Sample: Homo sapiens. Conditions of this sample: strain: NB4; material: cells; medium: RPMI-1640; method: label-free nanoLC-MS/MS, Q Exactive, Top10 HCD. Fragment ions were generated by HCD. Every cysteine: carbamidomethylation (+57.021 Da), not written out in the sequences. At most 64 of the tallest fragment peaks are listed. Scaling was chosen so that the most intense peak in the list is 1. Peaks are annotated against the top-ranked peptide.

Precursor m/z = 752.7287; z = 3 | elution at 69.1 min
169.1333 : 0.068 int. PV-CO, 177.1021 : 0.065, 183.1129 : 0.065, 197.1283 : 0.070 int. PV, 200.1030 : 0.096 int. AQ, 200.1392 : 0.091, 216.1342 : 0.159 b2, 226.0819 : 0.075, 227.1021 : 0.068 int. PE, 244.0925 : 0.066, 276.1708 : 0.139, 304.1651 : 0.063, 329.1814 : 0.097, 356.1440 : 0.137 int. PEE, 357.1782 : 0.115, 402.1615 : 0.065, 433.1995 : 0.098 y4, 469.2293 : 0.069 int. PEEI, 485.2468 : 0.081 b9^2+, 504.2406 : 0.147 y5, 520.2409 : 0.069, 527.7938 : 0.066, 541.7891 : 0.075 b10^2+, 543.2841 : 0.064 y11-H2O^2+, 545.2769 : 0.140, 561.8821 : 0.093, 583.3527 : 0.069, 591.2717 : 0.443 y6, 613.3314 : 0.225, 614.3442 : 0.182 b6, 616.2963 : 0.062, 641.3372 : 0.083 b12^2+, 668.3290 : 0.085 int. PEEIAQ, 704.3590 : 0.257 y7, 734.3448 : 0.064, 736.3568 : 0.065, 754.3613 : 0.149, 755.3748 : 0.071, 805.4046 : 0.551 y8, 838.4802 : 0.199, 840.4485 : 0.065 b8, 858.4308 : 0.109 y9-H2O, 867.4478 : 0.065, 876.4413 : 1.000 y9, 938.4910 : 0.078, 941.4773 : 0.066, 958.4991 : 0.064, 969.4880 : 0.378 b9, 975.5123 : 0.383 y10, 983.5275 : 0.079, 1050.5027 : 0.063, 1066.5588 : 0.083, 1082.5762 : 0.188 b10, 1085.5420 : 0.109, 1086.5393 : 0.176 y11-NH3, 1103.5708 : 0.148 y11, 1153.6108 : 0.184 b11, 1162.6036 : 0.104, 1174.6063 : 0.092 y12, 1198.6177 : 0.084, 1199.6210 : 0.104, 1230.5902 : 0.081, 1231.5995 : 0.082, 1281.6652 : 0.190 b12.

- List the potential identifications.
  SKPVTTPEEIAQVATISANGDK
Est. probability: 99%